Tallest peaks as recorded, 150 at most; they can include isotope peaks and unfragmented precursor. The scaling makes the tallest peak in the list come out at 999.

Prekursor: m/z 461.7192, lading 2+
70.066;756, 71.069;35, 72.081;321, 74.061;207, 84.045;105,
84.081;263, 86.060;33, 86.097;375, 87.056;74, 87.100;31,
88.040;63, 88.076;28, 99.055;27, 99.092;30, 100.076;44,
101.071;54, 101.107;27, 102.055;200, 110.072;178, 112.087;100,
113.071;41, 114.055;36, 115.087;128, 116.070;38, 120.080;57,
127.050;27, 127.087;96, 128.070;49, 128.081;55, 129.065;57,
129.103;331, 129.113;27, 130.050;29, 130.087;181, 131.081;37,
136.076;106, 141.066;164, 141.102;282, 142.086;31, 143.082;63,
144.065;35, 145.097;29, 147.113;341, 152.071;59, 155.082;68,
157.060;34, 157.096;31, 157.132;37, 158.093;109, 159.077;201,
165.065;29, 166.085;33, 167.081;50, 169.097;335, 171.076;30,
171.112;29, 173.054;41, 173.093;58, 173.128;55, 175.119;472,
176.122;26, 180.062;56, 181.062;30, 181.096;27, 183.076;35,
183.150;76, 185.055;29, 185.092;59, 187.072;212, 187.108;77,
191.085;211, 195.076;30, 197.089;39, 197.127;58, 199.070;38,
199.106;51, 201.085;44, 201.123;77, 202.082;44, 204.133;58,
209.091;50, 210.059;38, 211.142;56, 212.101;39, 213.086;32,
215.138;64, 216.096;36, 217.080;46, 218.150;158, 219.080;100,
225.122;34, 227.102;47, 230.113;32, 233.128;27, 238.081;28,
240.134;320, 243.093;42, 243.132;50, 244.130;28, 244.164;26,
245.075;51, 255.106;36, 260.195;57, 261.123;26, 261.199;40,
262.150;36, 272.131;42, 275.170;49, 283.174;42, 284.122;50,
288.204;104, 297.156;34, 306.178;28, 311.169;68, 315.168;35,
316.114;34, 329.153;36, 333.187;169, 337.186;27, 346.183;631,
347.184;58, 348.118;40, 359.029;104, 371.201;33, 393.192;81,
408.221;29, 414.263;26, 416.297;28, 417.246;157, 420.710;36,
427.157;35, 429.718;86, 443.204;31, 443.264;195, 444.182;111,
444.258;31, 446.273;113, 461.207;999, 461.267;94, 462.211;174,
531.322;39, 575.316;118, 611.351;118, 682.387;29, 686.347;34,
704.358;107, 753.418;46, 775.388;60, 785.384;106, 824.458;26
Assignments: 175.119 is y1 +R; 262.150 is y2 +S; 333.187 is y3 +A; 446.273 is y4 +L; 575.316 is y5 +E; 704.358 is y6 +E; 775.388 is y7 +A; 219.080 is b2 +M[+15.9949]A; 348.118 is b3 +E; 158.093 is y1-NH3; 686.347 is y6-H2O; 155.082 is b2-CH4SO; 284.122 is b3-CH4SO; 191.085 is a2; 429.718 is precursor-CH4SO 2+; 84.045 is imm(E-H2O); 86.097 is imm(L/I); 102.055 is imm(E); 112.087 is imm(R-NH3); 129.113 is imm(R); 87.100 is imm(L/I) isotope; 176.122 is y1 isotope
Best candidate: M[+15.9949]AEELASR
Probability correct: 0.99
Mods: oxidation on M1
Elemental formula: C36H63N11O15S
Calculated monoisotopic mass: 921.4226 Da
Share of listed intensity explained: 19%
Backbone bonds with an ion: 7 of 7
Source protein: Large ribosomal subunit protein bL9m (mrpl-9, Q95X39)
Organism: Caenorhabditis elegans
Order not fixed by the main ion series: none

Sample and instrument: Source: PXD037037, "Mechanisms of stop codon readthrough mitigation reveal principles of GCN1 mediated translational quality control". The study's record names Caenorhabditis elegans and Homo sapiens. Enzymatic digestion was performed using trypsin. Spectra were recorded on Q Exactive HF using HCD fragmentation.